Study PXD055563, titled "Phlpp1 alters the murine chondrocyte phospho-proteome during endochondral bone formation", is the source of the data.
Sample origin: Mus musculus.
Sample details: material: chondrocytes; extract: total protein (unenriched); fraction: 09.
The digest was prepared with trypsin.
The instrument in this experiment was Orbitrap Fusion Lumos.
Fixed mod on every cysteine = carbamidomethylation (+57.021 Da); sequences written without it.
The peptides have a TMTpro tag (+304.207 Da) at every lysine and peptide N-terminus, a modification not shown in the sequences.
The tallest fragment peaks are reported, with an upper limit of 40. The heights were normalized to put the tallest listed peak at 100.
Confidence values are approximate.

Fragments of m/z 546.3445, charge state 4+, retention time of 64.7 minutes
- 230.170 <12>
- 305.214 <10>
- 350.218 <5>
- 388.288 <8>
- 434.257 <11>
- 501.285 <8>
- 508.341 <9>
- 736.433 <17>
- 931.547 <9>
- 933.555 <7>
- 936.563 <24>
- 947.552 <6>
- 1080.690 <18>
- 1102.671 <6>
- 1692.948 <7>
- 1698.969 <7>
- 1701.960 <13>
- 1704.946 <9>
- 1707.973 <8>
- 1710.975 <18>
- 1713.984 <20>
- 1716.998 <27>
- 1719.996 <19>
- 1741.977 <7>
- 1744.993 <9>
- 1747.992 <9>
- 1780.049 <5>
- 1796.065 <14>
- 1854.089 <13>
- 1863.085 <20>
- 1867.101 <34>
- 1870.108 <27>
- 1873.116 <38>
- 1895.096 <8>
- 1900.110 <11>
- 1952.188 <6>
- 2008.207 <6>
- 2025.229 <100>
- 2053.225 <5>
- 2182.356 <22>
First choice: EITKPLRPMGK, high, 90%
Matched intensity: 15% | Bond coverage: 4 of 10 | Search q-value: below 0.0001 | Protein's organism: Mus musculus | Residues the ladder does not order: I2-K4, P5-R7, P8-M9, G10-K11
Marked peaks: 2182.356 precursor | 1080.690 b4 | 736.433 y4 | 434.257 b1 | 305.214 tag ion | 508.341 y2 | 1102.671 y7